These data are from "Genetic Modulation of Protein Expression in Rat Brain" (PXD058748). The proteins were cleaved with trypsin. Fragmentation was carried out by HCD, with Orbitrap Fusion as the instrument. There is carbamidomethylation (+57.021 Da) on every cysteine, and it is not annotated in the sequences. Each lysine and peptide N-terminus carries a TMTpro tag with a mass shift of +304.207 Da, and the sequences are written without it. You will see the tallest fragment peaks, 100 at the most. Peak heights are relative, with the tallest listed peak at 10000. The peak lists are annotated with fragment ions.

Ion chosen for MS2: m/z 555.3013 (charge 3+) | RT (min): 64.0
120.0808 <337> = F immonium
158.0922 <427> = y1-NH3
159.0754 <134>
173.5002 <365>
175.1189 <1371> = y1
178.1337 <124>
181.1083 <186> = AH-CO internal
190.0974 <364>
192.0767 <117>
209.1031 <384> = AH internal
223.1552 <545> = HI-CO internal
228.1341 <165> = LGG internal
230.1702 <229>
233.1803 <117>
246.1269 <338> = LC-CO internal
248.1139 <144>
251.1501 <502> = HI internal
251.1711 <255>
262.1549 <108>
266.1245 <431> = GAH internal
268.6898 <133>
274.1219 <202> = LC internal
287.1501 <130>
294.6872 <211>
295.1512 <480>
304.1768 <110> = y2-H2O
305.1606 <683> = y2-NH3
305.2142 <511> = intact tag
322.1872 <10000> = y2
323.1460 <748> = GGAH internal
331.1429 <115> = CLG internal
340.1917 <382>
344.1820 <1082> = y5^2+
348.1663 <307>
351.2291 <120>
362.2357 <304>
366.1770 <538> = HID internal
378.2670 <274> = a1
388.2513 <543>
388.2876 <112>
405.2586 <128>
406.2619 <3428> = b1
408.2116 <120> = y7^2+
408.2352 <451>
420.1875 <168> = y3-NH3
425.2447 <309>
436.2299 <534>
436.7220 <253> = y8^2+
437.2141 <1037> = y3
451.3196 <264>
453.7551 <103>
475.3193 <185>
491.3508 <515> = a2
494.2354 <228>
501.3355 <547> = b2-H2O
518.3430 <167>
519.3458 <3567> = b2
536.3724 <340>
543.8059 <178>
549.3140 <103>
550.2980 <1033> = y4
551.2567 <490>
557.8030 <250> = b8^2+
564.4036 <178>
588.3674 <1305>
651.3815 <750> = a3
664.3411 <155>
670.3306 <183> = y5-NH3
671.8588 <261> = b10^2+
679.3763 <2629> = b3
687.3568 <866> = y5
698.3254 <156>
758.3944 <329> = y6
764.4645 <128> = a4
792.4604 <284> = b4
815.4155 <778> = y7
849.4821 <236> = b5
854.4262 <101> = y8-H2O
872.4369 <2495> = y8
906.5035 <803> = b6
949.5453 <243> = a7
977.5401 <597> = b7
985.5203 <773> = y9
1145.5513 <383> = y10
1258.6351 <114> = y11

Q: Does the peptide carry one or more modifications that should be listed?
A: None.

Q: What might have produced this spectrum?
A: TLCLGGAHIDFR
Probability correct: 99%

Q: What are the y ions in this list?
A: y1, y2, y3, y4, y5, y6, y7, y8, y9, y10 and y11.